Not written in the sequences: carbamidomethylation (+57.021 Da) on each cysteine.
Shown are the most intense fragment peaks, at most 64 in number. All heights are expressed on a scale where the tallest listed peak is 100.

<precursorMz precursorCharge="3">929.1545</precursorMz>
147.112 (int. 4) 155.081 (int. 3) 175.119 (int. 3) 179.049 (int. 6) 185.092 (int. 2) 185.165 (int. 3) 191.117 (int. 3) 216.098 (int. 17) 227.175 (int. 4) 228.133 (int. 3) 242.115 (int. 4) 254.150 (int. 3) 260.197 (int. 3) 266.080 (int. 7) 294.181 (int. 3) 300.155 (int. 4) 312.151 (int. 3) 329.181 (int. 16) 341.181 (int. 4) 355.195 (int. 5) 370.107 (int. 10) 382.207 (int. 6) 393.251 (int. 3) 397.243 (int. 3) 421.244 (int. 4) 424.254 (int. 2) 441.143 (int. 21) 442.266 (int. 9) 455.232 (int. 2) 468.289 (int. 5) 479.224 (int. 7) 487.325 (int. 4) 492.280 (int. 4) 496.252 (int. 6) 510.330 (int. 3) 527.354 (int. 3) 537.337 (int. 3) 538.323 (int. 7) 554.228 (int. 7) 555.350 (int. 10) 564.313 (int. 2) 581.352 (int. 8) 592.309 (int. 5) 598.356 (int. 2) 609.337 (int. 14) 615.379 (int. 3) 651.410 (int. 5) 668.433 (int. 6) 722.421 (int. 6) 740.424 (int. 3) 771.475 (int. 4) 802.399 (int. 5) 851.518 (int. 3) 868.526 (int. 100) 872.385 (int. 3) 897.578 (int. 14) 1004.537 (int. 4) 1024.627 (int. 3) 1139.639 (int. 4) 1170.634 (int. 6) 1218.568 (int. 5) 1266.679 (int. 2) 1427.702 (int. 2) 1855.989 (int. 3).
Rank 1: TNILLLGDSMGDLTMADGVPGVQNILK 0.99
Chemical formula: C120H205N31O40S2
Mass error: +0.5 ppm
Precursor neutral mass: 2784.442 Da
Peak labels:
  147.112 y1
  155.081 PG internal
  216.098 b2
  227.175 IL internal
  228.133 NI internal
  254.150 GVP internal
  260.197 y2
  329.181 b3
  382.207 PGVQ internal
  424.254 b4-18
  442.266 b4
  487.325 y4
  496.252 PGVQN internal
  527.354 a5
  537.337 b5-18
  538.323 b5-17
  555.350 b5
  598.356 y5-17
  609.337 PGVQNI internal
  615.379 y5
  651.410 b6-17
  668.433 b6
  771.475 y7
  868.526 y8
  1139.639 y11
  1427.702 b14-17

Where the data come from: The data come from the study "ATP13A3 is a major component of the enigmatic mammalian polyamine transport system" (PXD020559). Derived from Cricetulus griseus. Conditions of this sample: strain: CHO cells; material: cells; extract: membrane fraction. Digestion was done with trypsin. Run on Q Exactive HF. The software merged each recognised isotope cluster into one peak at charge 1.